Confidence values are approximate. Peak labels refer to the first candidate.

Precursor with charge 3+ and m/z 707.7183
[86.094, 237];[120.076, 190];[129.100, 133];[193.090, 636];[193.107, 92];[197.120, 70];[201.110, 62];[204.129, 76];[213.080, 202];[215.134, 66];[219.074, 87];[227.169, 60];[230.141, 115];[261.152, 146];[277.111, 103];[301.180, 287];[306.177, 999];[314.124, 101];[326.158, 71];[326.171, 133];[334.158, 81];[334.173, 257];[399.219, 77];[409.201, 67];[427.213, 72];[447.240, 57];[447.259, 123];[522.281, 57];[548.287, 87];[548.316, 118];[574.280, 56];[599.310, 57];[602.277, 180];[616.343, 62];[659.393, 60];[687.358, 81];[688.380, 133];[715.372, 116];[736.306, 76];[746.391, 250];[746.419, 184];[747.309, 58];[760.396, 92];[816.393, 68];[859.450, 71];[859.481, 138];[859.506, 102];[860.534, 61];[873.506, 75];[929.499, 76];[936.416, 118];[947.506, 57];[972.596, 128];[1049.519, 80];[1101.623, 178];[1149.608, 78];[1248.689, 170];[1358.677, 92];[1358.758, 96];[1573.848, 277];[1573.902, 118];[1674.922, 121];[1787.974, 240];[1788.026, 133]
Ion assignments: 306.18 a2; 193.09 a1; 301.18 y3; 1573.85 y14; 334.17 b2; 746.39 y7; 1787.97 y16; 86.09 imm(L/I); 602.28 internal PDIFE; 1101.62 y10; 1248.69 y11; 859.48 y8; 129.10 y1-H2O; 326.17 internal PDI; 972.60 y9; 447.26 b3; 1674.92 y15; 548.32 b4; 715.37 internal PDIFEI; 760.40 b6; 1149.61 b9; 204.13 y2; 873.51 b7; 616.34 y11-NH3^2; 659.39 y6
Peptide matches: {"[Carbamidomethyl]-YILTPDIFEILSETKPGK": "fair, 70%"}

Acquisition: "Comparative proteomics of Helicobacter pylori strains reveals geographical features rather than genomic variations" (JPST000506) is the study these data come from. The sample: organism: Helicobacter pylori. Proteins were subjected to digestion with trypsin.